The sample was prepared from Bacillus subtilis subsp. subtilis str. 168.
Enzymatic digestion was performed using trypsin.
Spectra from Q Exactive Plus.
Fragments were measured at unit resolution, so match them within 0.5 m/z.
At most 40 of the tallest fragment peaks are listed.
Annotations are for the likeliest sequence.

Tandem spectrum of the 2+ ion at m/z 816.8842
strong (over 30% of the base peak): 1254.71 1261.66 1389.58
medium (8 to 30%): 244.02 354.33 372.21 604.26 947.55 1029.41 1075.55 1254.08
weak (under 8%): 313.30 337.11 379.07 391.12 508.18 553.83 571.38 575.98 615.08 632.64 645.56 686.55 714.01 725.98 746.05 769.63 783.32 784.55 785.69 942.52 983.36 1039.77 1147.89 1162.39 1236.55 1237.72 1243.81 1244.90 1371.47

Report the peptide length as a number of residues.
Number of residues: 14.

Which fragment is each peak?
244.02 y2 | 372.21 y3 | 686.55 y6 | 942.52 y8 | 1029.41 y9 | 1254.71 y11 | 379.07 b3 | 604.26 b5 | 947.55 b8 | 1075.55 b9 | 1162.39 b10 | 1261.66 b11 | 1389.58 b12 | 354.33 y3-H2O | 1236.55 y11-H2O

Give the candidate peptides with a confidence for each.
  SYQPQSQQQSVQPQ (confidence 0.99)

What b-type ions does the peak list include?
b3, b5, b8, b9, b10, b11 and b12.